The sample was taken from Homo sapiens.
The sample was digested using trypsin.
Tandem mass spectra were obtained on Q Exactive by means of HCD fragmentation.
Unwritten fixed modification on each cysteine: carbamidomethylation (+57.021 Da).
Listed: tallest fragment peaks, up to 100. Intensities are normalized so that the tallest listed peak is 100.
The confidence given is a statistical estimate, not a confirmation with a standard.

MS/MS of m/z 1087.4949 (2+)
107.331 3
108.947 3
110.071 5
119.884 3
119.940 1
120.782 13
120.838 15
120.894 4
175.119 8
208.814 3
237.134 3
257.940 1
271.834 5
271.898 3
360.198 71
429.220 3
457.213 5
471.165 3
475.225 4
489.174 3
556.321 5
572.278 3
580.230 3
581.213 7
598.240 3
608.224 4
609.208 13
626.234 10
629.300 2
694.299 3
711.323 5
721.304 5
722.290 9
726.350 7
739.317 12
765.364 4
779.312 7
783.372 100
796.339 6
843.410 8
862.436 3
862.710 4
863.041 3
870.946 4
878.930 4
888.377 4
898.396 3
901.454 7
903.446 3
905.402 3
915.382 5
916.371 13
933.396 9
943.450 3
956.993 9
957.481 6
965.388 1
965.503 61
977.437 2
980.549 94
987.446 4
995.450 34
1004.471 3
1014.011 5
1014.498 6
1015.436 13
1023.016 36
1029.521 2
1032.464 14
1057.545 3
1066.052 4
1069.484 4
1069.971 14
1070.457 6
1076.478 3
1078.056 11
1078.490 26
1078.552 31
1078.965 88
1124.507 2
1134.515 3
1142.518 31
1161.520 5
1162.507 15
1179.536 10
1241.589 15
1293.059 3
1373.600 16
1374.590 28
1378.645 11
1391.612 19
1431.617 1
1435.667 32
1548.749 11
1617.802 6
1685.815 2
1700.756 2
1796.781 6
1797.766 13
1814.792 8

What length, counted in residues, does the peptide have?
20 residues in total.

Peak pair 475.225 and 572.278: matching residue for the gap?
A difference of 97.053 is observed; it matches proline (P), residue mass 97.053.

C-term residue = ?
Arginine, R.

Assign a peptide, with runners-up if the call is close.
QCEAHLGHVFPDGPGPN(+0.98)GQR
Confidence in the match: 0.99
Other candidates: nothing close

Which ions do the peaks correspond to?
783.37 (y8), 360.20 (y3), 995.45 (y10), 1435.67 (y14), 1142.52 (y11), 1374.59 (b12-NH3), 1078.49 (precursor-H2O^2), 1391.61 (b12), 1373.60 (b12-H2O), 1162.51 (b10-NH3), 1241.59 (y12), 1032.46 (b9), 1015.44 (b9-NH3), 1797.77 (b17-NH3), 916.37 (b8-NH3), 609.21 (b5-NH3), 739.32 (b6), 1548.75 (y15), 1378.65 (y13), 626.23 (b5), 1179.54 (b10), 722.29 (b6-NH3), 933.40 (b8), 1814.79 (b17), 843.41 (y16^2), 175.12 (y1), 726.35 (y7), 779.31 (b7-NH3), 796.34 (b7), 1796.78 (b17-H2O), 110.07 (H immonium), 457.21 (y4-H2O), 711.32 (a6), 1161.52 (b10-H2O), 721.30 (b6-H2O), 915.38 (b8-H2O), 608.22 (b5-H2O), 878.93 (y17^2), 475.23 (y4), 489.17 (b4), 237.13 (HV internal), 905.40 (a8), 572.28 (y5), 1004.47 (a9), 598.24 (a5), 471.17 (b4-H2O), 898.40 (y9), 943.45 (y18^2), 1685.82 (y16), 1124.51 (y11-H2O), 977.44 (y10-H2O), 629.30 (y6), 1431.62 (b13-NH3)

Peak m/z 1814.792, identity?
The peak at m/z 1814.792 is b17: the first 17 residues (QCEAHLGHVFPDGPGPN), charge 1+.